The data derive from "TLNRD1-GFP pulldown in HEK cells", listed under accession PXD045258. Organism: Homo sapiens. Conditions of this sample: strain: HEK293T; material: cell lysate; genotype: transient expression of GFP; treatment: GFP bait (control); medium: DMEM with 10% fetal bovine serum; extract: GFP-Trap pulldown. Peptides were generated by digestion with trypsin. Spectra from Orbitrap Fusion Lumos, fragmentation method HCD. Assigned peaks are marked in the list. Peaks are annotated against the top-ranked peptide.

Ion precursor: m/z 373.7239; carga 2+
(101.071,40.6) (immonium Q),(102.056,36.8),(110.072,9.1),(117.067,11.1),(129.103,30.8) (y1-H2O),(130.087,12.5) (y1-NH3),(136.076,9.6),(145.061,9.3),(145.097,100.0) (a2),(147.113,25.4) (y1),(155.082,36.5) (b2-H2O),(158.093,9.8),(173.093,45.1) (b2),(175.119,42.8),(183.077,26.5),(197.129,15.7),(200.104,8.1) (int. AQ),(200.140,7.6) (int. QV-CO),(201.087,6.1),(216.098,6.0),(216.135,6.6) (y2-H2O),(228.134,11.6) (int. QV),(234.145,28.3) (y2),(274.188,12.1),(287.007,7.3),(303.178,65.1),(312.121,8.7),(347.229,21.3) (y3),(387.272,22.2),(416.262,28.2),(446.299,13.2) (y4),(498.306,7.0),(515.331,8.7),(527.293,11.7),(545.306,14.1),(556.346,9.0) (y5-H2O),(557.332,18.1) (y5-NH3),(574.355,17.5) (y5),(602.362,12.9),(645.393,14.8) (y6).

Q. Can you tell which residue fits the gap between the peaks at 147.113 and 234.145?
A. The distance between the peaks is 87.032, which fits the residue mass of serine (S), 87.032.

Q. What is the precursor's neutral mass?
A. 745.433 Da = 2 × (m/z − 1.00728).

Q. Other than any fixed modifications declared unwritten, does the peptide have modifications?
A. The answer is no.

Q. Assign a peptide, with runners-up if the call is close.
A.
1) TAQVLSK, probability 99%

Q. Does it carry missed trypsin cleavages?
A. There are none.

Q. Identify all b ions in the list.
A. b2.